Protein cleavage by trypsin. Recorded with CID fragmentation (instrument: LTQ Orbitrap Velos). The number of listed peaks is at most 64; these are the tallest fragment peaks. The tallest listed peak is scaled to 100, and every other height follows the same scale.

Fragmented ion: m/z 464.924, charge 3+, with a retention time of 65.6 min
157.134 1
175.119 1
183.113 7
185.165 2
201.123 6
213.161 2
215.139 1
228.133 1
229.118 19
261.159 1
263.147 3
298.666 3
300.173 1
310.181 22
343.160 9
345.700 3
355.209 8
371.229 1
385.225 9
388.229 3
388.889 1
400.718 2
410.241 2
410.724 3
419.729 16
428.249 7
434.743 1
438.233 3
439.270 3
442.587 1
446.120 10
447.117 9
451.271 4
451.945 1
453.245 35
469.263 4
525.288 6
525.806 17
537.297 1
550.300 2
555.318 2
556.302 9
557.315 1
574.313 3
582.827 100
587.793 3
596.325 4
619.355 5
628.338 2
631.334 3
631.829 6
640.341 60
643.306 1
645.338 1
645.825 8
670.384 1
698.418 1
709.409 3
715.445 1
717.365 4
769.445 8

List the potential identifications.
IDNLVQ(+0.98)IAHNVR
Assignment confidence: 0.99

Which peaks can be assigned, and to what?
175.119 y1, 388.229 y3, 525.288 y4, 263.147 y4(2+), 596.325 y5, 298.666 y5(2+), 709.409 y6, 355.209 y6(2+), 419.729 y7(2+), 469.263 y8(2+), 525.806 y9(2+), 582.827 y10(2+), 388.889 y10(3+), 640.341 y11(2+), 229.118 b2, 343.160 b3, 555.318 b5, 574.313 y10-NH3(2+), 631.334 y11-H2O(2+), 631.829 y11-NH3(2+), 438.233 b4-H2O, 537.297 b5-H2O, 201.123 a2, 185.165 int LV-CO, 213.161 int LV, 228.133 int NL